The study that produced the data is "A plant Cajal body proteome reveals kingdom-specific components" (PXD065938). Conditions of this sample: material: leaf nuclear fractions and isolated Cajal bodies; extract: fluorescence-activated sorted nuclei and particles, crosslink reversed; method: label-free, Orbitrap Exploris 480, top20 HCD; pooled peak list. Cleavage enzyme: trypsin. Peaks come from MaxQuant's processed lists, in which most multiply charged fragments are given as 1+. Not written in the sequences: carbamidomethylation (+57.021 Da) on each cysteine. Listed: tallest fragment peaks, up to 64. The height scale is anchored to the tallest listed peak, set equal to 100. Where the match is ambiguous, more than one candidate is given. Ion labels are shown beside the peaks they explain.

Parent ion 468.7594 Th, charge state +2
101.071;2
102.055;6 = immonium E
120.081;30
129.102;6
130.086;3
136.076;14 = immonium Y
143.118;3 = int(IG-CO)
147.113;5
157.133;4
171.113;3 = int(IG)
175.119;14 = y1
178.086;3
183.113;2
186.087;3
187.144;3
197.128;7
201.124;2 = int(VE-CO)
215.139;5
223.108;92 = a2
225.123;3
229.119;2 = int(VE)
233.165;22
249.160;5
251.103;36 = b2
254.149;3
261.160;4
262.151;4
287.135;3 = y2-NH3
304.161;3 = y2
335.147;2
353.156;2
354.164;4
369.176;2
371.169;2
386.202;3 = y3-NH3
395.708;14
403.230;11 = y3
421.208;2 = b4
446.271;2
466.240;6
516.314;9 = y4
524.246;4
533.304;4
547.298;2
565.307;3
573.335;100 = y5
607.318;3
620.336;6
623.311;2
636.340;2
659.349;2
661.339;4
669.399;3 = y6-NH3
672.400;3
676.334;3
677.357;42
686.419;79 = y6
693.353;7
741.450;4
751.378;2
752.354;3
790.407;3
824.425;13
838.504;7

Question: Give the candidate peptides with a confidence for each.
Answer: SYIGIVER [secure]

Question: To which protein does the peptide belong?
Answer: Nuclear pore complex protein Nup96 homolog isoform X1 (LOC104224181, A0A1U7WHF4, Nicotiana sylvestris), residues 465 to 472 (not unique: other genes encoding it, 4).

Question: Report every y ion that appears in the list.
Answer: y1, y2, y3, y4, y5 and y6.

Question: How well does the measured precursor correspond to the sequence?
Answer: The error is -3.6 ppm, given a calculated m/z of 468.7611.

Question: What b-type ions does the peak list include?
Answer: b2 and b4.